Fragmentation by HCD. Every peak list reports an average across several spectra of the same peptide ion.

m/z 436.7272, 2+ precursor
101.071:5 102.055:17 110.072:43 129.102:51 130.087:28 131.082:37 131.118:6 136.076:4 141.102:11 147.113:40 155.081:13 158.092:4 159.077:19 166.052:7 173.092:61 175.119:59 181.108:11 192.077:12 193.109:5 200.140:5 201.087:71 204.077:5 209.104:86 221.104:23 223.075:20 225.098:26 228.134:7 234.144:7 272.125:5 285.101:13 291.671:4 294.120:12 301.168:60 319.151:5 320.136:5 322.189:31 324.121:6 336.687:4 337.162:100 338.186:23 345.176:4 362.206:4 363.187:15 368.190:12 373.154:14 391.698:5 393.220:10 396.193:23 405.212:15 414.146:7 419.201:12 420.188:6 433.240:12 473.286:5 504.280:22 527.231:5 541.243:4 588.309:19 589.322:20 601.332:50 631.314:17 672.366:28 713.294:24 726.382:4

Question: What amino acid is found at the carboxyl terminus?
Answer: Lysine, K.

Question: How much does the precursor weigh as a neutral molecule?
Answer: Evaluating 2 × (m/z − 1.00728) gives 871.440 Da.

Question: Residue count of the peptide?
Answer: Number of residues: 9.

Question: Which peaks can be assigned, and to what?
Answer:
- 201.087: b2
- 173.092: a2
- 301.168: y6(2+)
- 129.102: y1-H2O
- 601.332: y6
- 147.113: y1
- 130.087: y1-NH3
- 672.366: y7
- 504.280: y5
- 102.055: imm. E
- 433.240: y4
- 368.190: internal PAAQ
- 234.144: y2
- 101.071: imm. Q
- 272.125: b3
- 345.176: y3-NH3
- 362.206: y3
- 336.687: y7(2+)

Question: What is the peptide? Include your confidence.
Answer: AEAPAAQSK (99%)

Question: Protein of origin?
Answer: Uncharacterized protein YbaV (ybaV, P0AAR8), residues 39 to 47.

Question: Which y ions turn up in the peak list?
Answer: y1, y2, y3, y4, y5, y6 and y7.